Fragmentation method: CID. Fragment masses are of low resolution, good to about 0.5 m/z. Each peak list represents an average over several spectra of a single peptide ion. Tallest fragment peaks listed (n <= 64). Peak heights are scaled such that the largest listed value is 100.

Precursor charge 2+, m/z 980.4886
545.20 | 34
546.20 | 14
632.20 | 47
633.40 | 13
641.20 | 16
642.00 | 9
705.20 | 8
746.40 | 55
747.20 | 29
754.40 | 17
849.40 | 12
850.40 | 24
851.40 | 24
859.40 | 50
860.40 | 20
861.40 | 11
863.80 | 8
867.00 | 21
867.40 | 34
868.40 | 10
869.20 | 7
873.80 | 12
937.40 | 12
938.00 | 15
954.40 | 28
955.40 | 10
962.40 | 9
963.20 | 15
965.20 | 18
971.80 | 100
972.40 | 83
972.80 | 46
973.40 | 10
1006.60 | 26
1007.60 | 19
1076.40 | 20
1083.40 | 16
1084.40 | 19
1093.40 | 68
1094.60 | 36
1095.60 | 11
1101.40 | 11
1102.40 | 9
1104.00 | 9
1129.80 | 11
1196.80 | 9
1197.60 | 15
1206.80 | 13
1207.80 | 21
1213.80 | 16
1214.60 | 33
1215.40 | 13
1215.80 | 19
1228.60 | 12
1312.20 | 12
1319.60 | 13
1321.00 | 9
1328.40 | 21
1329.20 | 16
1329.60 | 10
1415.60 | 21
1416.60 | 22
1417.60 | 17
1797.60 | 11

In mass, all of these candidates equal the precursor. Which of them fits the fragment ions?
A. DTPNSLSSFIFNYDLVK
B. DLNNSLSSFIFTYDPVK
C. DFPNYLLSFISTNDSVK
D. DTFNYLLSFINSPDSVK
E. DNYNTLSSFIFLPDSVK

D, which is DTFNYLLSFINSPDSVK. For the b and y ions, the match counts are 0 for A, 3 for B, 2 for C, 16 for D and 2 for E.

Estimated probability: 99%
Explained peaks: 545.20 = y5, 546.20 = y5 isotope, 632.20 = y6, 641.20 = b5, 746.40 = y7, 754.40 = b6, 849.40 = b7-H2O, 850.40 = b7-NH3, 859.40 = y8, 860.40 = y8 isotope, 867.40 = b7, 868.40 = b7 isotope, 937.40 = b8-NH3, 954.40 = b8, 955.40 = b8 isotope, 971.80 = parent-H2O++, 972.40 = parent-NH3++, 1006.60 = y9, 1007.60 = y9 isotope, 1076.40 = y10-NH3, 1083.40 = b9-H2O, 1084.40 = b9-NH3, 1093.40 = y10, 1094.60 = y10 isotope, 1101.40 = b9, 1102.40 = b9 isotope, 1197.60 = b10-NH3, 1206.80 = y11, 1214.60 = b10, 1215.40 = b10 isotope, 1319.60 = y12, 1328.40 = b11, 1415.60 = b12, 1416.60 = b12 isotope